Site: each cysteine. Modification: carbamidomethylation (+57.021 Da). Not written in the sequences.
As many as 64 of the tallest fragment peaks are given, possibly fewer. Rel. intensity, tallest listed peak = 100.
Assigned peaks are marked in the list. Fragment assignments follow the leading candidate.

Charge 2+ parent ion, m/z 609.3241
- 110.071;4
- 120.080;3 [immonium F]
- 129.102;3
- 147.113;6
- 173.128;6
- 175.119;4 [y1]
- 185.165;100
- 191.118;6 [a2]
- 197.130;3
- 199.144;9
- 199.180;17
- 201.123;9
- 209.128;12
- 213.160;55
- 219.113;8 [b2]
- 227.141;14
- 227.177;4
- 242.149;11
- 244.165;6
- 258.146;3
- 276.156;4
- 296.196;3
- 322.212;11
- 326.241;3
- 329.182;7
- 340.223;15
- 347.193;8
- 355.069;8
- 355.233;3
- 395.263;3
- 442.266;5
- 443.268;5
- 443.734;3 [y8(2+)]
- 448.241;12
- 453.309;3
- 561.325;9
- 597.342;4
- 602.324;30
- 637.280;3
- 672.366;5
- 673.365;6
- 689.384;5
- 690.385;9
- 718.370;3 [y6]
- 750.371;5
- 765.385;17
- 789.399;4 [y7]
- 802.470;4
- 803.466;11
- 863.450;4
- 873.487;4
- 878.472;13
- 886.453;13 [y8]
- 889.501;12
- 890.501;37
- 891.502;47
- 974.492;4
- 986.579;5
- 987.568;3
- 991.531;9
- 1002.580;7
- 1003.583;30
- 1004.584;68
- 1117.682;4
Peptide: AFLPAMIANNR
Confidence: 0.90
Lower-ranked matches: -
PTMs: none
Formula: C54H88N16O14S
Monoisotopic mass: 1216.6387 Da
Precursor mass error: -4.1 ppm
Bonds covered: 5 of 10
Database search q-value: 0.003
Source protein: Short chain dehydrogenase/reductase family 16C member 5 (SDR16C5, A0A3Q1MMM9)
Location: 171-181
Precursor neutral mass: 1216.634 Da
Further peaks fit a co-eluting peptide: VIISLQLTAEK, 2+, precursor 607.87. Ions: y1 147.113, b2 213.160, y2 276.156, b3 326.241, y3 347.193, y4 448.241, y5 561.325, y6 689.384, y7 802.470, y8 889.501, y9 1002.580

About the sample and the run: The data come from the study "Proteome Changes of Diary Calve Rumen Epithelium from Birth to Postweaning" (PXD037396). Organism of origin: Bos taurus. The sample: strain: Holstein; material: rumen epithelium. Digestion protease: trypsin. Instrument: Q Exactive HF (fragmentation by HCD).